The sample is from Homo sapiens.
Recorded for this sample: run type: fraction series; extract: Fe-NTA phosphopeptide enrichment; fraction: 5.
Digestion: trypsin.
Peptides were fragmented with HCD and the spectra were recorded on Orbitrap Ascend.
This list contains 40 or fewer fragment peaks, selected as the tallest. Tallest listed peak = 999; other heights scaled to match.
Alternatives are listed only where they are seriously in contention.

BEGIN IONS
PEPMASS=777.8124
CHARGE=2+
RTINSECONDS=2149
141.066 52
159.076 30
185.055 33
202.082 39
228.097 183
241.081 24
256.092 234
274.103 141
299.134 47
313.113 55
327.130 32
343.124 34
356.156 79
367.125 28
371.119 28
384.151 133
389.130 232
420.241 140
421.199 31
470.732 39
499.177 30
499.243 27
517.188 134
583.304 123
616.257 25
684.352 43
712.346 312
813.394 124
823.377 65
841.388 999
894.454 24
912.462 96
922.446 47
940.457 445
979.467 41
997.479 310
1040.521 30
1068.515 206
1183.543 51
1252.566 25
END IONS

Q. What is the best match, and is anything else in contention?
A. (tmtpro)-DYEEVGADS(ph)AD
Certainty: confident
Competing matches: none close

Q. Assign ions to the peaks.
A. 274.103 is y3-H3PO4+; 389.130 is y4-H3PO4+; 420.241 is b1+; 517.188 is y6-H3PO4+; 583.304 is b2+; 616.257 is y7-H3PO4+; 684.352 is a3+; 712.346 is b3+; 813.394 is a4+; 823.377 is b4-H2O+; 841.388 is b4+; 912.462 is a5+; 922.446 is b5-H2O+; 940.457 is b5+; 979.467 is b6-H2O+; 997.479 is b6+; 1040.521 is a7+; 1068.515 is b7+; 1183.543 is b8+; 1252.566 is b9-H3PO4+

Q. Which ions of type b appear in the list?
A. b1, b2, b3, b4, b5, b6, b7 and b8.

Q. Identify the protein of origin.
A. Tubulin alpha-1C chain (TUBA1C, Q9BQE3), residues 431 to 441.

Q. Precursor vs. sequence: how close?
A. Taking 777.8120 as the calculated m/z, the error equals +0.5 ppm.

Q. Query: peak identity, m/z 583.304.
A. For m/z 583.304, the assignment is b2+: the first 2 residues (DY), charge 1+.